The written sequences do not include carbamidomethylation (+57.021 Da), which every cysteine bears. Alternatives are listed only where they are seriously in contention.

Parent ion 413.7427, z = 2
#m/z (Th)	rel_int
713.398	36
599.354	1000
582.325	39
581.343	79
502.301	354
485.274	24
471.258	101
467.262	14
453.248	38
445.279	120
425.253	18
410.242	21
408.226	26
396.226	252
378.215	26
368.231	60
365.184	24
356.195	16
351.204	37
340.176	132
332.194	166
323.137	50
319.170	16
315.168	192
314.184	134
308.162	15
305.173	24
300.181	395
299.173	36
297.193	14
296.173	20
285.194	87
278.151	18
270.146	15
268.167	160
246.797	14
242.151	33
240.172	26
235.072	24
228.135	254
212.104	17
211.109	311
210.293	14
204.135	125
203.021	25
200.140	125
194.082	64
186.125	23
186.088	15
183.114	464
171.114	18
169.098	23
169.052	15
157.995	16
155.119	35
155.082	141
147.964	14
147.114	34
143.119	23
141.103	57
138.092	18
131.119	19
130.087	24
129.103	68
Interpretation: LNPGLQGK [high]
Mods: none; Elemental formula: C36H63N11O11; Calculated mass: 825.4709 Da; Precursor error: -0.0 ppm; Measured neutral mass: 825.471 Da; Order taken from the database: none
Interpreted peaks:
y1-H2O 129.103
y1-NH3 130.087
internal GL-CO 143.119
y1 147.114
internal PG 155.082
internal GL 171.114
internal QG 186.088
y2-H2O 186.125
a2 200.140
y2 204.135
b2-NH3 211.109
internal NP 212.104
b2 228.135
internal LQ 242.151
internal PGL 268.167
a3 297.193
internal GLQ 299.173
y6++ 300.181
b3-NH3 308.162
y3-H2O 314.184
y3-NH3 315.168
y3 332.194
internal GLQG 356.195
b4-NH3 365.184
internal PGLQ 396.226
y4 445.279
internal PGLQG 453.248
y5-NH3 485.274
y5 502.301
y6-NH3 582.325
y6 599.354
y7 713.398

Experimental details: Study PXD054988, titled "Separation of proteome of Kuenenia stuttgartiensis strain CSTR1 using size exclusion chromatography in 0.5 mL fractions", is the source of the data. Organism(s): Candidatus Kuenenia stuttgartensis. Proteins were digested with trypsin. Tandem mass spectra were obtained on Orbitrap Fusion by means of HCD fragmentation.